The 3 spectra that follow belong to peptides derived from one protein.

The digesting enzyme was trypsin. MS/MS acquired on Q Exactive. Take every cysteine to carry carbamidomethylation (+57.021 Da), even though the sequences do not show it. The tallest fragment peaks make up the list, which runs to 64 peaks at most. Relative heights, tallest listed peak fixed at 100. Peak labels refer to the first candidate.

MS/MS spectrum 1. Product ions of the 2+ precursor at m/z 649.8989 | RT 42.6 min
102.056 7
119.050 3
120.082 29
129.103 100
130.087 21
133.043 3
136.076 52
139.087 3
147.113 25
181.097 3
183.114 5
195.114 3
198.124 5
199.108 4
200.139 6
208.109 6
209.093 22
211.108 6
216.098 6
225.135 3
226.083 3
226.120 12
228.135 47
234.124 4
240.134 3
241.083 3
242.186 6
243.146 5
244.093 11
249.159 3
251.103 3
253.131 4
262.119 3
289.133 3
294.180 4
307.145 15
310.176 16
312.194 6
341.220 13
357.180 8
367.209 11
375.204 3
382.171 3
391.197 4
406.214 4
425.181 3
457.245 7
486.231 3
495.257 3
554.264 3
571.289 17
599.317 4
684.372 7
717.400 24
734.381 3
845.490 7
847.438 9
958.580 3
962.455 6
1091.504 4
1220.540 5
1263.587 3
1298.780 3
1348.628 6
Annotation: 129.10 = y1-H2O, 130.09 = y1-NH3, 133.04 = Imm-C(cam), 147.11 = y1, 200.14 = a2, 211.11 = b2-NH3, 228.14 = b2, 289.13 = y2-H2O, 294.18 = PTI-H2O internal, 307.15 = y2, 312.19 = PTI internal, 341.22 = b3, 406.21 = y3, 571.29 = PTIVC internal, 717.40 = y6, 845.49 = y7, 958.58 = y8
Assignment: LNILKPTIVCK 99%

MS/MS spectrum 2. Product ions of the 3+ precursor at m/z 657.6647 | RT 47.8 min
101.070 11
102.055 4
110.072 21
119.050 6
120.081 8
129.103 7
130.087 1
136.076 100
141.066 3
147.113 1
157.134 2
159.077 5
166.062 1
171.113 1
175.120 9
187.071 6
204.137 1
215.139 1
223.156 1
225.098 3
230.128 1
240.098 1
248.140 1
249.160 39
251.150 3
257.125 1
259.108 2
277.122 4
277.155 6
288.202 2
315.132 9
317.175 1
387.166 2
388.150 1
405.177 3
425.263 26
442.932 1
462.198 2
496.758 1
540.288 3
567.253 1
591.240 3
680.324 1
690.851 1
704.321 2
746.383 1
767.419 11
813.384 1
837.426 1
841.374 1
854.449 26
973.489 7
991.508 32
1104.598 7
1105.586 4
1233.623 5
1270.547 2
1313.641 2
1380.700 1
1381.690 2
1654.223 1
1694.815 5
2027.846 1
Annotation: 101.07 = Imm-Q, 102.06 = Imm-E, 110.07 = Imm-H, 120.08 = Imm-F, 136.08 = Imm-Y, 159.08 = GE-CO internal, 171.11 = LG internal, 175.12 = y1, 187.07 = GE internal, 223.16 = IH-CO internal, 225.10 = HS internal, 249.16 = a2, 251.15 = IH internal, 277.16 = b2, 288.20 = y2, 315.13 = GEQ internal, 387.17 = EQF-H2O internal, 405.18 = EQF internal, 425.26 = y3, 462.20 = GEQF internal, 540.29 = y4, 690.85 = y12^2, 746.38 = y13-NH3^2, 767.42 = y7, 837.43 = y8-NH3, 854.45 = y8, 973.49 = y9-H2O, 991.51 = y9, 1104.60 = y10, 1233.62 = y11, 1380.70 = y12, 1694.82 = y15
Assignment: YLGEQFEIHSGGIDHIR 99%

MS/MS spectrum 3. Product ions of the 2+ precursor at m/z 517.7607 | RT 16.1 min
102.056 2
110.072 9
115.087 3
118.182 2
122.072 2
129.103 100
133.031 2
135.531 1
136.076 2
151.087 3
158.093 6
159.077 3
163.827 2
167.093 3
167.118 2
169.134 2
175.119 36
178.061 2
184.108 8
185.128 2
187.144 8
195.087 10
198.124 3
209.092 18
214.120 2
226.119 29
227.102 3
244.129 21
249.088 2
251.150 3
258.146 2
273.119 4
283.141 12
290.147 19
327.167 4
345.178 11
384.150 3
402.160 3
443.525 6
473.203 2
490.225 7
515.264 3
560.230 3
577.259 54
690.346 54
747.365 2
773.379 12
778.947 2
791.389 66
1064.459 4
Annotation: 102.06 = Imm-E, 158.09 = y1-NH3, 159.08 = SA internal, 175.12 = y1, 226.12 = b2-H2O, 227.10 = b2-NH3, 244.13 = b2, 273.12 = y2-NH3, 290.15 = y2, 327.17 = b3-H2O, 345.18 = b3, 402.16 = y3-NH3, 473.20 = y4-NH3, 490.23 = y4, 560.23 = y5-NH3, 577.26 = y5, 690.35 = y6, 773.38 = y7-H2O, 791.39 = y7
Assignment: DKTISAEDR 99%

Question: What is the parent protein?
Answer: Cysteine--tRNA ligase (cysS, A0A0B7GS82, Treponema phagedenis).

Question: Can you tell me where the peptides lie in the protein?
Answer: LNILKPTIVCK (114-124), YLGEQFEIHSGGIDHIR (229-245), DKTISAEDR (398-406).

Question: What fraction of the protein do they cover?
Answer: The protein has 486 residues and they cover 37 of them (8%).